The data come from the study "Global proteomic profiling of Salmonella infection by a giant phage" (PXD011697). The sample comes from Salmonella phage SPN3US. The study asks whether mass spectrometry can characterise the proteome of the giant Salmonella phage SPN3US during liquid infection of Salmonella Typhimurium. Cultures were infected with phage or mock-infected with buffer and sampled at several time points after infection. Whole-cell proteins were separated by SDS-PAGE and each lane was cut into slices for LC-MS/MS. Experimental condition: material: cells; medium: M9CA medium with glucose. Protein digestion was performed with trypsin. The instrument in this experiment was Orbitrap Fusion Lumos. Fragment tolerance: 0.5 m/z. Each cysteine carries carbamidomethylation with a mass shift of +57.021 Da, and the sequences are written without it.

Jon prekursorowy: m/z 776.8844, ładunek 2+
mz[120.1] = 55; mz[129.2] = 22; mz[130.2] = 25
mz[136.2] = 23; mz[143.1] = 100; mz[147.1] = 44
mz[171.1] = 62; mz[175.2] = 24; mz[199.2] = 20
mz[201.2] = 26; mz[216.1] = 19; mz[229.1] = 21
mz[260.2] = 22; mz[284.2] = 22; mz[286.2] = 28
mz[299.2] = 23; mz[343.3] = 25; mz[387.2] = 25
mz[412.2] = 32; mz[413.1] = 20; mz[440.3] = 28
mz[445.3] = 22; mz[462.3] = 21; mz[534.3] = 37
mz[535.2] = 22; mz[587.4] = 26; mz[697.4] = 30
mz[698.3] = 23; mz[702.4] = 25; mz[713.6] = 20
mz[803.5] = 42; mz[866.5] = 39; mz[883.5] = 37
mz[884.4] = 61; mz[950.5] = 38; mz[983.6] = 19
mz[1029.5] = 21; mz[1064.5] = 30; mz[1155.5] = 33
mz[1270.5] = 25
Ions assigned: immonium F at 120.1 | y1-H2O at 129.2 | y1-NH3 at 130.2 | y1 at 147.1 | y2 at 260.2 | y5 at 587.4 | y6 at 702.4 | y7 at 803.5 | y8 at 950.5 | y9 at 1064.5
Peptide: GNIGFNFTDNNVIK (0.90)
Modifications: none; Monoisotopic mass: 1551.7682 Da; Error: -9.0 ppm; Backbone bonds with an ion: 7 of 13